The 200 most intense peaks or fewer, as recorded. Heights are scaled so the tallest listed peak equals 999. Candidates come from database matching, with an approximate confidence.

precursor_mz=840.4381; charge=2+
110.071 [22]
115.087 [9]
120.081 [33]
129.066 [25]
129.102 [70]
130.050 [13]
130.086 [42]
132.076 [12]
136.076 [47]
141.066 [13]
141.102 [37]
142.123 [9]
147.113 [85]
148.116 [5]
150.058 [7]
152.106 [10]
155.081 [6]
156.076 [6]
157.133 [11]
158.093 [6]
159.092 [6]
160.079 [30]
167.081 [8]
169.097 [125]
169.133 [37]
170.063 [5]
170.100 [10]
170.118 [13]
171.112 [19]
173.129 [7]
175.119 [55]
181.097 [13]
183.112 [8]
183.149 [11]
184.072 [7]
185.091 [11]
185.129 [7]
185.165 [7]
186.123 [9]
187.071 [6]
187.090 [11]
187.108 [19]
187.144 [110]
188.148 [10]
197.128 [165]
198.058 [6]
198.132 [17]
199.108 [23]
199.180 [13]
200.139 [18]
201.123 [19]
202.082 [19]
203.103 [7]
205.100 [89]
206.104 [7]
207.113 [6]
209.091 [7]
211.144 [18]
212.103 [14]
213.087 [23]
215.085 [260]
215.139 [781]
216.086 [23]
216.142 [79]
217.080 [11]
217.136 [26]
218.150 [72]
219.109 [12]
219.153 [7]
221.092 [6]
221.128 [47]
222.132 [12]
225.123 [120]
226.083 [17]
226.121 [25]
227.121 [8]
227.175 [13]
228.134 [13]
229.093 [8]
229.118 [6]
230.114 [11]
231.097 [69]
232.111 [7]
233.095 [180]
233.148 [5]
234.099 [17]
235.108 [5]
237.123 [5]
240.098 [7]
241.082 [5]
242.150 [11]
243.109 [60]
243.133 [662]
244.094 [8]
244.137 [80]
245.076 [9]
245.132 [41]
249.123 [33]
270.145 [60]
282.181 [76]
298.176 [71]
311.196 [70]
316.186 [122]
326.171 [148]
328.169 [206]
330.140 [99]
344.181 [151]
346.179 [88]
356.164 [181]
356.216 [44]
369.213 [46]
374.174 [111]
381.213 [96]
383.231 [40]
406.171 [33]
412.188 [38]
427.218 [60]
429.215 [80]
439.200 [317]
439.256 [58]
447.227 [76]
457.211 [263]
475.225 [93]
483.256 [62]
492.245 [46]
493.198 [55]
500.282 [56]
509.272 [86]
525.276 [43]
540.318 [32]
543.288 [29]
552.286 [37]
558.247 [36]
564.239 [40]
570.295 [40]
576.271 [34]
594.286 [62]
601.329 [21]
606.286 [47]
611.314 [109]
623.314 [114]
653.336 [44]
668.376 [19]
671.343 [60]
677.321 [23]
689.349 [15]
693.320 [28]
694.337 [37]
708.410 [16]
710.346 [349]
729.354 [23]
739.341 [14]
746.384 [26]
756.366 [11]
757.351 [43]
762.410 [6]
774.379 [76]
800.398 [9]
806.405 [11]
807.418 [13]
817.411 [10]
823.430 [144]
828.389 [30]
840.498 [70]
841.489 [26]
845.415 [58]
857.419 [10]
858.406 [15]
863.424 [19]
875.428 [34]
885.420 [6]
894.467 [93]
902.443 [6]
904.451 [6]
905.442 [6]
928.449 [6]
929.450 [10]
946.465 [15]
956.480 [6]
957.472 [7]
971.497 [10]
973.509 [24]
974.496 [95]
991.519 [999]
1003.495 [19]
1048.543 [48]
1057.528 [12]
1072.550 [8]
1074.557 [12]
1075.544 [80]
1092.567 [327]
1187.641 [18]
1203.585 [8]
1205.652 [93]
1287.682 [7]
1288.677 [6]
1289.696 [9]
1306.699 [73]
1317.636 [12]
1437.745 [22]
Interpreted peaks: 991.52 (y9), 215.14 (a2), 243.13 (b2), 710.35 (y6), 1092.57 (y10), 457.21 (b4-H2O), 215.09 (int MT-H2O), 356.16 (b3-H2O), 233.10 (int MT), 823.43 (y7), 169.10 (int PA), 316.19 (int TLT), 225.12 (b2-H2O), 623.31 (y5), 374.17 (b3), 611.31 (int PAISNQ), 330.14 (int SNQ), 381.21 (y3), 974.50 (y9-NH3), 1205.65 (y11), 475.23 (b4), 894.47 (y8), 205.10 (int MT-CO), 346.18 (a3), 509.27 (y4), 147.11 (y1), 1075.54 (y10-NH3), 244.14 (b2+i), 216.14 (a2+i), 282.18 (int PAI), 447.23 (a4), 1306.70 (y12), 218.15 (y2), 298.18 (int TLT-H2O), 129.10 (y1-H2O), 483.26 (int PAISN), 243.11 (int NQ), 671.34 (b6-H2O), 270.15 (int TPA), 606.29 (y5-NH3), 136.08 (imm. Y), 492.25 (y4-NH3), 369.21 (int PAIS), 130.09 (y1-NH3), 245.13 (int LM), 383.23 (int LTPA), 570.30 (b5-H2O), 141.10 (int PA-CO), 406.17 (int NQY), 693.32 (y6-NH3), 217.14 (int LM-CO), 973.51 (y9-H2O), 199.11 (int TP), 216.09 (int MT-H2O+i), 1437.75 (y13), 201.12 (y2-NH3), 171.11 (int TP-CO), 202.08 (int SN), 200.14 (y2-H2O), 1187.64 (y11-H2O), 234.10 (int MT+i), 689.35 (b6), 181.10 (int TP-H2O), 1074.56 (y10-H2O), 806.41 (y7-NH3), 157.13 (int AI-CO), 170.10 (int PA+i), 206.10 (int MT-CO+i), 184.07 (int SN-H2O), 219.15 (y2+i), 185.13 (int AI), 207.11 (int YA-CO), 235.11 (int YA), 148.12 (y1+i)
Best candidate: ELMTLTPAISNQYAK (secure, 99%)
PTMs: none | Calculated mass: 1678.8600 Da | Precursor error: +1.0 ppm | Cleavages seen: 13 of 14 | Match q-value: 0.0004 | Precursor neutral mass: 1678.862 Da

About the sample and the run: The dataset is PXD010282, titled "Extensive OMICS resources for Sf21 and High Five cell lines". The study's record names Spodoptera frugiperda and Trichoplusia ni. Protease used: trypsin. The peak lists were processed by MaxQuant, which moves fragments of known charge to their 1+ m/z.